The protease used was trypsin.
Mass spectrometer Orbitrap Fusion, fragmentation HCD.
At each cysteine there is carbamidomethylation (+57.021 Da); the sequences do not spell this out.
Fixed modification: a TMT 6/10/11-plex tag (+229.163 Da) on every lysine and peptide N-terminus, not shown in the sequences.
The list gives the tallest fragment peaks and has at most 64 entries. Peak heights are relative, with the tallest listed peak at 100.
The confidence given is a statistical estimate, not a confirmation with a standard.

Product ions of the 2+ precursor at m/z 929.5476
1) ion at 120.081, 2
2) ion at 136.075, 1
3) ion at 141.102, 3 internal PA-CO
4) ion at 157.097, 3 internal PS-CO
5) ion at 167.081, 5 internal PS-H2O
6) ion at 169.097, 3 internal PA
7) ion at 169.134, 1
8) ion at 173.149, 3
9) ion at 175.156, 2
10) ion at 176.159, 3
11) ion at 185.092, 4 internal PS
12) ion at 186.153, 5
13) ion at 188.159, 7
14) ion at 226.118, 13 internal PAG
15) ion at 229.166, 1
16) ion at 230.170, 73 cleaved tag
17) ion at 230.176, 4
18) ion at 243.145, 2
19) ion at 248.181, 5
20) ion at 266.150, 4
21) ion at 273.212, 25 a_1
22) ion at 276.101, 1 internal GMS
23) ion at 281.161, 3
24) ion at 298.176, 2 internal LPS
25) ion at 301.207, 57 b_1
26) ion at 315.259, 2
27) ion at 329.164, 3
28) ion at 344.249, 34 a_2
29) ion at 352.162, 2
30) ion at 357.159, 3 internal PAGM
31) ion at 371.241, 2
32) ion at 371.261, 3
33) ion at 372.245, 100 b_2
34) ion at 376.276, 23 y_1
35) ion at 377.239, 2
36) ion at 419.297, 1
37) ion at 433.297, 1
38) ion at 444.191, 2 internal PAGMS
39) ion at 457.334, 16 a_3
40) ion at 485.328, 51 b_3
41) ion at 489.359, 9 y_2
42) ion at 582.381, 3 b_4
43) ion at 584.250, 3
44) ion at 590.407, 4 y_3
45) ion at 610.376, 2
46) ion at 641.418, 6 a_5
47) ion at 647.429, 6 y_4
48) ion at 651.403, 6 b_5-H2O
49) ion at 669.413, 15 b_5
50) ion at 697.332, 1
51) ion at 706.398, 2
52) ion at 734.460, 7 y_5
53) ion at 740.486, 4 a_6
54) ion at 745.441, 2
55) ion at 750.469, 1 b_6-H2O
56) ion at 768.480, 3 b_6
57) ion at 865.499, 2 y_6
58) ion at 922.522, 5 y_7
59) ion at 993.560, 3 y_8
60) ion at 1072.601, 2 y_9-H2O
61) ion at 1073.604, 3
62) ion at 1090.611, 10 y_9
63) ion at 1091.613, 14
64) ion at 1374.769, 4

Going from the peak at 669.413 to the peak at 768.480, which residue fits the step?
gap=99.067; residue=valine (V); residue mass=99.068

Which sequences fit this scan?
AALPSVPAGMSGTLK
Estimated confidence: 99%

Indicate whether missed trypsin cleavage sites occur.
No missed cleavages.